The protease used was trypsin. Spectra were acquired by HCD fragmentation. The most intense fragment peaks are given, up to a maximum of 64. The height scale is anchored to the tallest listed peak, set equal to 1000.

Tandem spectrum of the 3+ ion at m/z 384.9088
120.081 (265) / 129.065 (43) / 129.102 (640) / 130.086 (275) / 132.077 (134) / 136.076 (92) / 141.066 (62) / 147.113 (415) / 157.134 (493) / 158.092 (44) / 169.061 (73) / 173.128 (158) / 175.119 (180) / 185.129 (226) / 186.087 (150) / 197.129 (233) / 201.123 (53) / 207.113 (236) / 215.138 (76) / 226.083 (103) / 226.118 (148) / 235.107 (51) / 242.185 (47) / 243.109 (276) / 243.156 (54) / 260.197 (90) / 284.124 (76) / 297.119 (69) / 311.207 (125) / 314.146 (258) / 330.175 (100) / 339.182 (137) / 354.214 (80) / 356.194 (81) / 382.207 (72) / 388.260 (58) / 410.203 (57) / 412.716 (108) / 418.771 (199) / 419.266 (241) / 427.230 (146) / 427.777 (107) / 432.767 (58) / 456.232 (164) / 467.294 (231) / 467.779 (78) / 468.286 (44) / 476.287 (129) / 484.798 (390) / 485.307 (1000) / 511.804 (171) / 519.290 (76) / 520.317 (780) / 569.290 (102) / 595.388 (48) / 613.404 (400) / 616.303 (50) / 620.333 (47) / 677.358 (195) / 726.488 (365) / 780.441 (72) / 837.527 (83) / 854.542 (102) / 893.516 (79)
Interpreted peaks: {"y1 +K": 147.113, "y2 +I": 260.197, "y4 +GA": 388.260, "y5 +P": 485.307, "y5^2": 243.156, "y6 +K": 613.404, "y7 +I": 726.488, "y8 +Q": 854.542, "y8^2": 427.777, "y9^2 +N": 484.798, "y10^2 +A": 520.317, "b2 +LA": 185.129, "b4 +NQ": 427.230, "b9": 893.516, "y1-H2O": 129.102, "y1-NH3": 130.086, "y2-H2O": 242.185, "y5-NH3": 468.286, "y8-NH3": 837.527, "y8-NH3^2": 419.266, "y9-NH3^2": 476.287, "y10-NH3^2": 511.804, "b4-NH3": 410.203, "a2": 157.134, "int. GA": 129.065, "int. AN-CO": 158.092, "int. AN": 186.087, "int. PGA": 226.118, "int. NQ": 243.109, "int. ANQ": 314.146, "int. KPGA": 354.214, "int. NQI": 356.194}
What it could be:
- LANQIKPGAIK: 0.99
Modified residues: none
Formula: C52H93N15O14
Intensity explained: 67%
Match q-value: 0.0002
Measured neutral mass: 1151.705 Da